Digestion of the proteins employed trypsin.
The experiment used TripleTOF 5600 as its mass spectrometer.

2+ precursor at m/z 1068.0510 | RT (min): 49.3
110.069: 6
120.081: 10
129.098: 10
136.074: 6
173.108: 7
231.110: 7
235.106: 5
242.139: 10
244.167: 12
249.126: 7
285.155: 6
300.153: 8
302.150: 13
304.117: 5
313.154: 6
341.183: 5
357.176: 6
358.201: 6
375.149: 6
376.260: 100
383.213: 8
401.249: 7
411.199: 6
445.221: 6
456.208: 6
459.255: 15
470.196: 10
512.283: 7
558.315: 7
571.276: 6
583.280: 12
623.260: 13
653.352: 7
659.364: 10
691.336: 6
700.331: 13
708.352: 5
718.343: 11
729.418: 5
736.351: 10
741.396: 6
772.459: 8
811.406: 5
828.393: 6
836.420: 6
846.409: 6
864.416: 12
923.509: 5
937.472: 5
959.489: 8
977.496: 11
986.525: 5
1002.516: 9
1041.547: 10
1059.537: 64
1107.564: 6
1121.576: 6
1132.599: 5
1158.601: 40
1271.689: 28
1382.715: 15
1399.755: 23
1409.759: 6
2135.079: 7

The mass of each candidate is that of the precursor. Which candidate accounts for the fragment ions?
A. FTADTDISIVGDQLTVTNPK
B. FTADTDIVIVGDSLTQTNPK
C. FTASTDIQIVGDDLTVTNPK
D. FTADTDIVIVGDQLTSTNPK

Answer: C, FTASTDIQIVGDDLTVTNPK.

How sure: 99%
Peaks accounted for:
- 120.081: imm. F
- 231.110: b2-H2O
- 244.167: y2
- 249.126: b2
- 302.150: b3-H2O
- 304.117: int STD
- 313.154: int TNP
- 341.183: y3-NH3
- 357.176: int DIQ
- 375.149: int ASTD
- 459.255: y4
- 558.315: y5
- 623.260: b6
- 659.364: y6
- 718.343: b7-H2O
- 736.351: b7
- 772.459: y7
- 836.420: a8
- 846.409: b8-H2O
- 864.416: b8
- 959.489: b9-H2O
- 977.496: b9
- 1002.516: y9
- 1059.537: y10
- 1158.601: y11
- 1271.689: y12
- 1382.715: y13-NH3
- 1399.755: y13